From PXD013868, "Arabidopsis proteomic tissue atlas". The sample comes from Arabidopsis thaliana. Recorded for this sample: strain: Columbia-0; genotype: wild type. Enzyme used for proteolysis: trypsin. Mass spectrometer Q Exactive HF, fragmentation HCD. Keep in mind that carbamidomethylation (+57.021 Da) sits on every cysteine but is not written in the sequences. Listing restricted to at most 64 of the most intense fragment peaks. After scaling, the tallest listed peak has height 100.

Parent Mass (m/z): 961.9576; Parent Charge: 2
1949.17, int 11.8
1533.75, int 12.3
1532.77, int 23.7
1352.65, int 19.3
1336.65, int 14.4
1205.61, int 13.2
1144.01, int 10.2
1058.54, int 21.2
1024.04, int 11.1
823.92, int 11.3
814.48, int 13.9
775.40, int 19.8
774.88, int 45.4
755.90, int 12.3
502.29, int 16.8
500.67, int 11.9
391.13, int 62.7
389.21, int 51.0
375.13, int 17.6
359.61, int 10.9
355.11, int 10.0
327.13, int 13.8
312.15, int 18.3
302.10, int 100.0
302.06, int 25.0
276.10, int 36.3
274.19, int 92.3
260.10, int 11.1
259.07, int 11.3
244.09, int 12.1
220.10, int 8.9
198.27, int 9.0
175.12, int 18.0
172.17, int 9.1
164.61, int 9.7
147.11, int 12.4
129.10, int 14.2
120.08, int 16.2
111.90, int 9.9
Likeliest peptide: M(+15.99)QDPVFMDEAQLIDVR
Chance of being right: 95%
Alternative assignments: none in contention
PTMs: oxidation on M1
Monoisotopic mass: 1921.8914 Da
Precursor error: +4.8 ppm
Explained intensity: 50%
Cleavages seen: 9 of 15
Observed mass: 1921.901 Da
Order not shown by the fragments: M1-Q2, P4-V5, F6-M7, D8-E9, A10-L12
Identified fragments:
1949.17, int 11.8 [unassigned]
1533.75, int 12.3 [unassigned]
1532.77, int 23.7 [y13]
1352.65, int 19.3 [unassigned]
1336.65, int 14.4 [y11]
1205.61, int 13.2 [unassigned]
1144.01, int 10.2 [unassigned]
1058.54, int 21.2 [y9]
1024.04, int 11.1 [unassigned]
823.92, int 11.3 [unassigned]
814.48, int 13.9 [y7]
775.40, int 19.8 [unassigned]
774.88, int 45.4 [unassigned]
755.90, int 12.3 [unassigned]
502.29, int 16.8 [y4]
500.67, int 11.9 [unassigned]
391.13, int 62.7 [b3]
389.21, int 51.0 [y3]
375.13, int 17.6 [unassigned]
359.61, int 10.9 [unassigned]
355.11, int 10.0 [unassigned]
327.13, int 13.8 [b3-CH4SO]
312.15, int 18.3 [internal DPV]
302.10, int 100.0 [unassigned]
302.06, int 25.0 [unassigned]
276.10, int 36.3 [b2]
274.19, int 92.3 [y2]
260.10, int 11.1 [unassigned]
259.07, int 11.3 [b2-NH3]
244.09, int 12.1 [internal QD]
220.10, int 8.9 [unassigned]
198.27, int 9.0 [unassigned]
175.12, int 18.0 [y1]
172.17, int 9.1 [unassigned]
164.61, int 9.7 [unassigned]
147.11, int 12.4 [unassigned]
129.10, int 14.2 [unassigned]
120.08, int 16.2 [imm(F)]
111.90, int 9.9 [unassigned]